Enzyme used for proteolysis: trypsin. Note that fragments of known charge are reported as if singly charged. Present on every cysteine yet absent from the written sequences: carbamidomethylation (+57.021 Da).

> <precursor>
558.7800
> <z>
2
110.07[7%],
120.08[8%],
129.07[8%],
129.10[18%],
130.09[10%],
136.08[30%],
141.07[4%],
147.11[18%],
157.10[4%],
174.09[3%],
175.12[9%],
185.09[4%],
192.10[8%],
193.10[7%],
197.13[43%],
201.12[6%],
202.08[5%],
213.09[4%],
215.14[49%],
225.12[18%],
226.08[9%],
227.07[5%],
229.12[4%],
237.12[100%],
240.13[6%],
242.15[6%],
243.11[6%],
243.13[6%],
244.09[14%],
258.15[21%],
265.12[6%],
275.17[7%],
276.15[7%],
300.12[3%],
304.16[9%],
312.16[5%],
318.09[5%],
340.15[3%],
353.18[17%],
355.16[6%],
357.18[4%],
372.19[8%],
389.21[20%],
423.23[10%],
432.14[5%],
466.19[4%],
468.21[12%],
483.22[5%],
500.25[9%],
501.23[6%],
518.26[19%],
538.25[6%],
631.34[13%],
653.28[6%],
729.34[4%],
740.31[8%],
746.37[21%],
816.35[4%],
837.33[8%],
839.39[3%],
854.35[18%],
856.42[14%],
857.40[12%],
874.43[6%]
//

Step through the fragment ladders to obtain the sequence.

The neutral mass calculated from the precursor m/z 558.7800 and charge 2+ is 1115.545 Da.

The y series goes from the C-terminus, and its starting value is water plus a proton (19.018):
y1 147.11: +128.09 = K
y2 275.17: +128.06 = Q
y3 389.21: +114.04 = N
y4 518.26: +129.05 = E
y5 631.34: +113.08 = L/I
y6 746.37: +115.03 = D
y7 874.43: +128.06 = Q
Interval from the last y ion to the full peptide (MH+): 242.12 = perhaps E + L/I, or K + N (order unknown)

Sequence with mass gaps: [gap 242.12]QDLENQK. Mass does not tell L from I, so L stands for either.

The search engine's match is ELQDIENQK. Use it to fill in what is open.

Gap 242.12 -> EL (242.127)
The whole peptide comes to 1115.546 Da, against 1115.545 measured.

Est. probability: 99%
Fragment assignments:
* 147.11 = y1 +K
* 275.17 = y2 +Q
* 389.21 = y3 +N
* 518.26 = y4 +E
* 631.34 = y5 +I
* 746.37 = y6 +D
* 874.43 = y7 +Q
* 243.13 = b2 +EL
* 129.10 = y1-18
* 130.09 = y1-17
* 258.15 = y2-17
* 372.19 = y3-17
* 500.25 = y4-18
* 501.23 = y4-17
* 729.34 = y6-17
* 856.42 = y7-18
* 857.40 = y7-17
* 225.12 = b2-18
* 353.18 = b3-18
* 468.21 = b4-18
* 215.14 = a2
* 357.18 = int. LQD